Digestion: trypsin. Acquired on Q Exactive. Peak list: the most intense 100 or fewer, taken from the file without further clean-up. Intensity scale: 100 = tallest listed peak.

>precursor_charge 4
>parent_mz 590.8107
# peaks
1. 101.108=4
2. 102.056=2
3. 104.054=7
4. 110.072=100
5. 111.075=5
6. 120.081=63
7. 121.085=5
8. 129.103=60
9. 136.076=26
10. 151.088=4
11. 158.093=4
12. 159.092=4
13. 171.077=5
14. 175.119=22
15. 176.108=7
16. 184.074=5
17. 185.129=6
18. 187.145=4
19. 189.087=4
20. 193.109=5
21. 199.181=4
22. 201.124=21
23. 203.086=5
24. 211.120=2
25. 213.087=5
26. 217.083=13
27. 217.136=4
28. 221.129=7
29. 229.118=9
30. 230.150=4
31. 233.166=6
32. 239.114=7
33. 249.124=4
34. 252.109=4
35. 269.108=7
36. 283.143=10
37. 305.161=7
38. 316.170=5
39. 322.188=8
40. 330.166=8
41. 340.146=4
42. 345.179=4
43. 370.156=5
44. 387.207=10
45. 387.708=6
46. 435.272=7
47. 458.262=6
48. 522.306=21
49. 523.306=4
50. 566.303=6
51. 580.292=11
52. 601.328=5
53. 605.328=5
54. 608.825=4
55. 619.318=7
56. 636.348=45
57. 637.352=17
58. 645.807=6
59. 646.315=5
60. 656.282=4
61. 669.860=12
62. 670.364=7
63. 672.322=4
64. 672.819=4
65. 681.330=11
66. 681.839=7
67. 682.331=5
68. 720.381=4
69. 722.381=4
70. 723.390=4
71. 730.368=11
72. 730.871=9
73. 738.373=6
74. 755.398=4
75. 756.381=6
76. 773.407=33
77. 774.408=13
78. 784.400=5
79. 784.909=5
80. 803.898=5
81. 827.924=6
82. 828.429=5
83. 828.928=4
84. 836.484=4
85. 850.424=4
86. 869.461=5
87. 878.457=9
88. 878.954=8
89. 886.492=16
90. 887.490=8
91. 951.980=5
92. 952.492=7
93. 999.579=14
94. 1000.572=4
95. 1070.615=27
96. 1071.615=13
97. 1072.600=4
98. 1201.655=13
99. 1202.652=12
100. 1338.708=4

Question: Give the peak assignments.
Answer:
101.108  a(1)
104.054  M immonium
110.072  H immonium
111.075  H immonium 13C
120.081  F immonium
121.085  F immonium 13C
158.093  y(1)-NH3
171.077  internal TS-H2O
175.119  y(1)
185.129  internal AL
189.087  internal TS
201.124  internal SI
203.086  internal MA
211.120  internal TH-CO
217.083  internal TD
221.129  internal FT-CO
229.118  internal DI
230.150  b(2)
239.114  internal TH
249.124  internal FT
252.109  internal HN
269.108  internal HM
305.161  y(2)-NH3
316.170  internal MAL
322.188  y(2)
330.166  internal TDI
340.146  internal HMA
345.179  b(3)
370.156  internal THM
387.207  y(6)++
387.708  y(6)++ 13C
435.272  y(3)
458.262  b(4)
522.306  y(4)
523.306  y(4) 13C
580.292  b(11)++
601.328  y(10)++
605.328  b(5)
619.318  y(5)-NH3
636.348  y(5)
637.352  y(5) 13C
645.807  b(12)++
669.860  y(11)++
670.364  y(11)++ 13C
672.322  b(13)-H2O++
672.819  b(13)-NH3++
681.330  b(13)++
720.381  y(12)++
755.398  y(6)-H2O
756.381  y(6)-NH3
773.407  y(6)
774.408  y(6) 13C
827.924  y(15)++
828.429  y(15)++ 13C
828.928  y(15)++ 13C2
850.424  b(8)
869.461  y(7)-NH3
878.457  y(16)++
878.954  y(16)++ 13C
886.492  y(7)
887.490  y(7) 13C
951.980  y(17)++
999.579  y(8)
1070.615  y(9)
1071.615  y(9) 13C
1201.655  y(10)
1202.652  y(10) 13C
1338.708  y(11)

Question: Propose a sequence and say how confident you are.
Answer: KTDIFTSGATHMALLHNSIFR
Conf.: secure

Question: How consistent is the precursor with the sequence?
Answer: We calculate m/z 590.8099, so the error is +1.3 ppm.

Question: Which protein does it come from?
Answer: Hemerythrin-like domain-containing protein (NCU00867, Q7SFG4), residues 64 to 84.